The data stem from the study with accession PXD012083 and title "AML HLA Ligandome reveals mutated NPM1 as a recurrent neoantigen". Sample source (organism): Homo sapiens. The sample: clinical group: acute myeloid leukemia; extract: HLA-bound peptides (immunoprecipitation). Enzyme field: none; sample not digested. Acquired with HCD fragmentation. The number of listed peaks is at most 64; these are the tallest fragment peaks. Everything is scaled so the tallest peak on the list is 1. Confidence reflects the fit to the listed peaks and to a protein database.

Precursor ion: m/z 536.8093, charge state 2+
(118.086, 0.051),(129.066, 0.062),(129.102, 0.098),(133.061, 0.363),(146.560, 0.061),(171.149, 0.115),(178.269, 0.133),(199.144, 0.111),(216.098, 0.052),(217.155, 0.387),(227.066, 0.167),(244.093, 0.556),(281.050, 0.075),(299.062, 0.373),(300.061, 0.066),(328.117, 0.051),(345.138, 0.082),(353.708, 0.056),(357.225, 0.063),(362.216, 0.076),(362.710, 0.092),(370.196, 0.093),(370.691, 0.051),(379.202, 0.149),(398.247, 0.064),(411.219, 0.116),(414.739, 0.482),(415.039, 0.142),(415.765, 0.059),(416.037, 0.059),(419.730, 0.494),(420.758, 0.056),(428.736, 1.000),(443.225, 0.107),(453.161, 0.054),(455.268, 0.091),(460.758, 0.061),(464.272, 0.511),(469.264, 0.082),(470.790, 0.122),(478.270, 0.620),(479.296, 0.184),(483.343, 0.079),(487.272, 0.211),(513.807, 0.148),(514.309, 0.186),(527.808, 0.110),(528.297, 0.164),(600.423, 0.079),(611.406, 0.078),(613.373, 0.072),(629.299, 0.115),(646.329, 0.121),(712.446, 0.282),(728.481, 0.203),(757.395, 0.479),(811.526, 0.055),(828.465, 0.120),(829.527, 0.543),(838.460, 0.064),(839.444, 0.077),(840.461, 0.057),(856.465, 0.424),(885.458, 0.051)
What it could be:
1) DQTQRKVVV - near certain
Modified residues: none; Molecular formula: C45H81N15O15; Monoisotopic mass: 1071.6037 Da; Precursor error: +0.4 ppm; Share of listed intensity explained: 59%; Bond coverage: 8 of 8; Organism: Homo sapiens; Stretches of unproven order: none
Ion assignments:
- 118.086: y1
- 199.144: y2-H2O
- 216.098: a2
- 217.155: y2
- 227.066: b2-NH3
- 244.093: b2
- 328.117: b3-NH3
- 345.138: b3
- 370.196: b6-H2O²⁺
- 370.691: b6-NH3²⁺
- 379.202: b6²⁺
- 419.730: b7-H2O²⁺
- 428.736: b7²⁺
- 469.264: b8-H2O²⁺
- 478.270: b8²⁺
- 479.296: y8²⁺
- 483.343: internal RKVV
- 514.309: internal TQRK
- 527.808: precursor-H2O²⁺
- 528.297: precursor-NH3²⁺
- 600.423: y5
- 629.299: b5
- 728.481: y6
- 757.395: b6
- 828.465: a7
- 829.527: y7
- 838.460: b7-H2O
- 839.444: b7-NH3
- 856.465: b7